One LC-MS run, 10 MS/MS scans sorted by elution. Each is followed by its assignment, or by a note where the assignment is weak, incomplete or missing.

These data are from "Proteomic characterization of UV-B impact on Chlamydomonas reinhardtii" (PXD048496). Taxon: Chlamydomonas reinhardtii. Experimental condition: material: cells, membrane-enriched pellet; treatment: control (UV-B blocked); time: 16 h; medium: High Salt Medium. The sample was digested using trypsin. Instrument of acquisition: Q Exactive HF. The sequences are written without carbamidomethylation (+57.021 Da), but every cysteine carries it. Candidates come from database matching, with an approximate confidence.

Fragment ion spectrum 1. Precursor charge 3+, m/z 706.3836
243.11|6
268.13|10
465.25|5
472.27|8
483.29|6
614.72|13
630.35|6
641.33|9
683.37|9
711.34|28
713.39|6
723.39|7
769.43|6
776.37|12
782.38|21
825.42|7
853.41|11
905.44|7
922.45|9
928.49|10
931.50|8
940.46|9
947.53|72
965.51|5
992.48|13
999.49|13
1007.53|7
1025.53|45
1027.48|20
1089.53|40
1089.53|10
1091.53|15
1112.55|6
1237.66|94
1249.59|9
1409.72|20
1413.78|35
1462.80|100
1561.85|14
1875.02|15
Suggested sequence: NQAEIVPKPEEIKGSNHVK (confidence 90%)
Error: +0.6 ppm; Backbone bonds with an ion: 7 of 18; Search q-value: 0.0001; Protein: 40S ribosomal protein S8 (CHLRE_06g272800v5, A8HVQ1); Precursor neutral mass: 2116.129 Da
Fragment matches: 641.33 = y6; 769.43 = y7; 1237.66 = y11; 683.37 = y12²⁺; 1462.80 = y13; 1561.85 = y14; 1875.02 = y17; 243.11 = b2; 723.39 = y13-NH3²⁺; 1089.53 = b10-NH3

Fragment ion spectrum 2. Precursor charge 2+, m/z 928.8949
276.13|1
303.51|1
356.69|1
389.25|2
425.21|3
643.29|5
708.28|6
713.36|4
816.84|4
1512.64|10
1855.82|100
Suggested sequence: FQEELDAM(+15.99)YAAM(+15.99)PATH (confidence 60%)
Precursor neutral mass: 1855.775 Da
Fragment matches: 425.21 = y4; 643.29 = y6; 276.13 = b2

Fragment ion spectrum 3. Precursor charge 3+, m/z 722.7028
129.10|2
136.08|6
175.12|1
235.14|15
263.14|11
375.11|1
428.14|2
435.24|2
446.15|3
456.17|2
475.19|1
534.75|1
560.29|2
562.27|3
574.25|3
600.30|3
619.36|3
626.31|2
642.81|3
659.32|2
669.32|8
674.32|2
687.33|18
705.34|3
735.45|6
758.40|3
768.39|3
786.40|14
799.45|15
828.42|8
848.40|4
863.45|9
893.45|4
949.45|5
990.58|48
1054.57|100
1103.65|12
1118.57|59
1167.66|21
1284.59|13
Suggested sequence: YVVSGDDAKLPASPM(+15.99)AIM(+15.99)LR (confidence 90%)
Error: +0.2 ppm; Backbone bonds with an ion: 6 of 19; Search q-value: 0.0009; Precursor neutral mass: 2165.087 Da
Fragment matches: 175.12 = y1; 435.24 = y3; 619.36 = y5; 863.45 = y7; 1118.57 = y10; 263.14 = b2; 799.45 = y7-CH4SO; 1054.57 = y10-CH4SO; 1167.66 = y11-CH4SO; 600.30 = b12-NH3²⁺; 235.14 = a2; 375.11 = SGDD internal; 136.08 = immonium Y

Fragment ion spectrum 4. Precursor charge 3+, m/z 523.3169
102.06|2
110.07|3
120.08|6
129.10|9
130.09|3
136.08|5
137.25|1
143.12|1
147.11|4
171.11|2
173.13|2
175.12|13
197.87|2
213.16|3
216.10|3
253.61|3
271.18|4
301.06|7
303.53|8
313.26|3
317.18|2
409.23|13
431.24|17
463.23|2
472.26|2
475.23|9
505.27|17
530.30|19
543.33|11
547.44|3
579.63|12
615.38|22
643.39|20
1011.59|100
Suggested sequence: LALMKPTAVLVNAAR (confidence 90%)
Error: +0.6 ppm; Backbone bonds with an ion: 5 of 14; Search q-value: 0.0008; Precursor neutral mass: 1566.929 Da
Fragment matches: 175.12 = y1; 431.24 = y4; 530.30 = y5; 643.39 = y6; 1011.59 = y10; 143.12 = AV-CO internal; 171.11 = AV internal; 213.16 = VL internal

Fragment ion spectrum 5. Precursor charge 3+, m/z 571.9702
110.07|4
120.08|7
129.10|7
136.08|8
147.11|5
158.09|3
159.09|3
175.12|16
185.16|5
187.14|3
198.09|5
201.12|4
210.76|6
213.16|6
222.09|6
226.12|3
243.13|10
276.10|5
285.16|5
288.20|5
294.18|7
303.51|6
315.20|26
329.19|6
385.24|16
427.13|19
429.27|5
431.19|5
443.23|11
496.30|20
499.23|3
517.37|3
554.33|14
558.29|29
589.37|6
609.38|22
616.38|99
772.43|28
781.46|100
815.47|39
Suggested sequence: NTIEM(+15.99)QSITALAHLR (confidence 90%)
Error: +0.5 ppm; Backbone bonds with an ion: 6 of 14; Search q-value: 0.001; Protein: Nucleolar GTP-binding protein 1 (CHLRE_10g459500v5, A0A2K3DBT0); Precursor neutral mass: 1712.889 Da
Fragment matches: 175.12 = y1; 288.20 = y2; 496.30 = y4; 609.38 = y5; 781.46 = y7; 329.19 = b3; 158.09 = y1-NH3; 198.09 = b2-H2O; 110.07 = immonium H

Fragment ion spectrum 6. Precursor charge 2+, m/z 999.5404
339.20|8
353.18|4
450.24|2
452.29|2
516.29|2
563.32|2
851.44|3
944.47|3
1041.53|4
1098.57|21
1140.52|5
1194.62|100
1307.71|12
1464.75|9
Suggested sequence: (-17.03)-QLQPLQLPAGETATAALHR (confidence 90%)
Error: -1.6 ppm; Backbone bonds with an ion: 5 of 18; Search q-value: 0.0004; Protein: phosphoribosylformylglycinamidine synthase (CHLRE_08g364800v5, A8J3Y6); Precursor neutral mass: 1997.066 Da
Fragment matches: 1194.62 = y12; 1307.71 = y13; 353.18 = b3; 450.24 = b4; 563.32 = b5; 339.20 = LQP internal; 452.29 = LQPL internal

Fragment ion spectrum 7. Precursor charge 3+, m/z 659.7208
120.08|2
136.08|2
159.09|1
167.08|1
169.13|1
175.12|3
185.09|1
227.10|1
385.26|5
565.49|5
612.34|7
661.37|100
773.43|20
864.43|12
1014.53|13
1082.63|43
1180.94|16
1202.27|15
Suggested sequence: VAAAEAVLVAPVLQQQLTR (confidence 60%)
Precursor neutral mass: 1976.141 Da
Fragment matches: 175.12 = y1; 773.43 = y6; 1082.63 = y9; 612.34 = b7

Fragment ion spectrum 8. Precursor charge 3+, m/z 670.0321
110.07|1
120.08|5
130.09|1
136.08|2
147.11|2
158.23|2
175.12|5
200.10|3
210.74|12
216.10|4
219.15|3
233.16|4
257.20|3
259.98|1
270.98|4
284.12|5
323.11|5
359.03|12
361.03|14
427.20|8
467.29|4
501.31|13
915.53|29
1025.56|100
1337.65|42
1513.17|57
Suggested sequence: SQAELLAAAQPDAAAVAAALR (confidence 90%)
Error: -0.2 ppm; Backbone bonds with an ion: 5 of 20; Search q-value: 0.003; Protein: Bifunctional lysine-specific demethylase and histidyl-hydroxylase (CHLRE_07g356600v5, A0A2K3DLP9); Precursor neutral mass: 2007.074 Da
Fragment matches: 175.12 = y1; 501.31 = y5; 1025.56 = y11; 216.10 = b2; 1337.65 = b14; 200.10 = QA internal; 284.12 = PDA internal

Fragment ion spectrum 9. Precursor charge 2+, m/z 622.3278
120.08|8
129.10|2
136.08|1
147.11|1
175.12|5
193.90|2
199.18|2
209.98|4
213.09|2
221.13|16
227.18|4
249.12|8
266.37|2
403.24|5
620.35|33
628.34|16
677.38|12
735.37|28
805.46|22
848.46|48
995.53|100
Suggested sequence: TFFLDNFALR (confidence 99%)
Error: +1.1 ppm; Backbone bonds with an ion: 5 of 9; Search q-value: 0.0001; Protein: Uncharacterized protein (CHLRE_04g218100v5, A8ISN1); Precursor neutral mass: 1242.641 Da
Fragment matches: 175.12 = y1; 620.35 = y5; 735.37 = y6; 848.46 = y7; 995.53 = y8; 249.12 = b2; 221.13 = a2; 120.08 = immonium F

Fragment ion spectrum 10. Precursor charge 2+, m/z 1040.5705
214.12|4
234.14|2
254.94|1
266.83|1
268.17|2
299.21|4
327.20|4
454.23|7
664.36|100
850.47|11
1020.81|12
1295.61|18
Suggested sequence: AAAIVEYGLQTISVPLGYSK (confidence 90%)
Error: +0.6 ppm; Backbone bonds with an ion: 6 of 19; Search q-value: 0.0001; Protein: Uncharacterized protein (CHLRE_13g581600v5, A8HTX7); Precursor neutral mass: 2079.126 Da
Fragment matches: 234.14 = y2; 454.23 = y4; 664.36 = y6; 850.47 = y8; 214.12 = b3; 327.20 = b4; 299.21 = a4; 268.17 = PLG internal